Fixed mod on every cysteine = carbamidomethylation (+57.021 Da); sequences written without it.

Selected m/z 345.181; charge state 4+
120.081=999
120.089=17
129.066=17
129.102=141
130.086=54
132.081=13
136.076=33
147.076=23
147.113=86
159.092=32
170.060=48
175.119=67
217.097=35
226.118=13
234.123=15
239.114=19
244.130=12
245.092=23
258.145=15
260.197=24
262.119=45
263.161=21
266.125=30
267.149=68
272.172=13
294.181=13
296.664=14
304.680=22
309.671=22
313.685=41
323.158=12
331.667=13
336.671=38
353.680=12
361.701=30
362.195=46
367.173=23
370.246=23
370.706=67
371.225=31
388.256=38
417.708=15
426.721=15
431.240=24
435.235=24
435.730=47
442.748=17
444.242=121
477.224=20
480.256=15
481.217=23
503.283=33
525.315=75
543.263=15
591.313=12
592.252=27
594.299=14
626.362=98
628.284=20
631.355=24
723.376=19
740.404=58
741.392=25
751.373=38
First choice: SSSEDKITVHFK
Est. probability: 0.90
Modified residues: none
Theoretical neutral mass: 1376.6936 Da
Backbone bonds with an ion: 4 of 11
Protein's organism: Mus musculus
Neutral mass: 1376.695 Da
Fragment assignments: immonium F (120.081), y1-H2O (129.102), y1-NH3 (130.086), a2 (147.076), y1 (147.113), y2 (294.181), y3 (431.240), y5 (631.355)

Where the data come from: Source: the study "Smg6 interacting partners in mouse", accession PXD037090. Species sampled: Mus musculus. Sample conditions: material: chromatoid body from testis; genotype: Smg6 germ-cell conditional knockout (Ngn3-Cre); extract: DDX4 immunoprecipitation (chromatoid body isolation). Enzyme used for proteolysis: trypsin. Precursors were fragmented using HCD; instrument: LTQ Orbitrap Elite.